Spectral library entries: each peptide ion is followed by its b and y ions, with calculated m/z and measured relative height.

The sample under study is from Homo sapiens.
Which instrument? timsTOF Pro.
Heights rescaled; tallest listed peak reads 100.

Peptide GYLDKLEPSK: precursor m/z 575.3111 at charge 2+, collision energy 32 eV
BEGIN PEAKS
234.145[23] <y2>
331.198[83] <y3>
334.176[24] <b3>
449.203[10] <b4>
460.240[34] <y4>
573.324[37] <y5>
577.298[13] <b5>
690.382[35] <b6>
701.419[62] <y6>
816.446[100] <y7>
819.425[79] <b7>
916.477[13] <b8>
929.530[56] <y8>
1003.509[20] <b9>
END PEAKS

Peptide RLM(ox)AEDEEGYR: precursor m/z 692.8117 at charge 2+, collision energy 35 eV
BEGIN PEAKS
395.204[70] <y3>
417.228[90] <b3>
488.265[63] <b4>
524.246[66] <y4>
653.289[67] <y5>
732.334[100] <b6>
768.316[89] <y6>
861.377[45] <b7>
897.358[40] <y7>
968.396[69] <y8>
990.420[29] <b8>
1047.441[64] <b9>
1228.515[49] <y10>
END PEAKS

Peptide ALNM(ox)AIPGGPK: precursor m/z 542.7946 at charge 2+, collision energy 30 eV
BEGIN PEAKS
244.166[10] <y2>
299.171[16] <b3>
301.187[19] <y3>
358.208[31] <y4>
446.207[5] <b4>
455.261[100] <y5>
517.244[9] <b5>
568.345[29] <y6>
630.328[26] <b6>
639.382[31] <y7>
727.381[4] <b7>
784.402[11] <b8>
786.418[33] <y8>
841.424[18] <b9>
900.461[12] <y9>
1013.545[9] <y10>
END PEAKS

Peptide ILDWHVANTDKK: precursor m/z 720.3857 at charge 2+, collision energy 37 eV
BEGIN PEAKS
275.208[62] <y2>
528.282[36] <b4>
605.325[46] <y5>
665.341[68] <b5>
676.362[54] <y6>
764.409[16] <b6>
775.431[100] <y7>
835.446[26] <b7>
1165.564[58] <b10>
1213.596[61] <y10>
END PEAKS

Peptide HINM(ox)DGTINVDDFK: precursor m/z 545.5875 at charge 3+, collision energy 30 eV
BEGIN PEAKS
251.150[18] <b2>
256.618[38] <b4^2+>
312.155[41] <y5^2+>
365.193[100] <b3>
409.208[15] <y3>
512.229[53] <b4>
524.235[91] <y4>
556.264[37] <b10^2+>
623.304[25] <y5>
627.255[40] <b5>
671.291[7] <b12^2+>
684.277[13] <b6>
737.346[39] <y6>
749.348[18] <y13^2+>
785.325[15] <b7>
850.430[36] <y7>
1012.452[35] <b9>
END PEAKS

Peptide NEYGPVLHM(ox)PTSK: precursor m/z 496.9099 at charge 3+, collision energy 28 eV
BEGIN PEAKS
234.145[60] <y2>
335.193[58] <y3>
407.156[93] <b3>
432.245[50] <y4>
513.276[80] <y9^2+>
529.242[50] <b9^2+>
541.787[80] <y10^2+>
579.281[51] <y5>
623.318[100] <y11^2+>
660.299[23] <b6>
716.340[68] <y6>
829.424[55] <y7>
928.492[34] <y8>
1025.545[11] <y9>
END PEAKS

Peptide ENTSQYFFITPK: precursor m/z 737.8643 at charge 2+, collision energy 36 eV
BEGIN PEAKS
244.093[42] <b2>
244.166[60] <y2>
345.140[42] <b3>
345.213[67] <y3>
432.173[46] <b4>
458.297[100] <y4>
560.231[15] <b5>
605.366[74] <y5>
723.294[32] <b6>
752.434[39] <y6>
915.497[29] <y7>
1043.556[29] <y8>
1130.588[24] <y9>
1231.636[7] <y10>
1345.679[16] <y11>
END PEAKS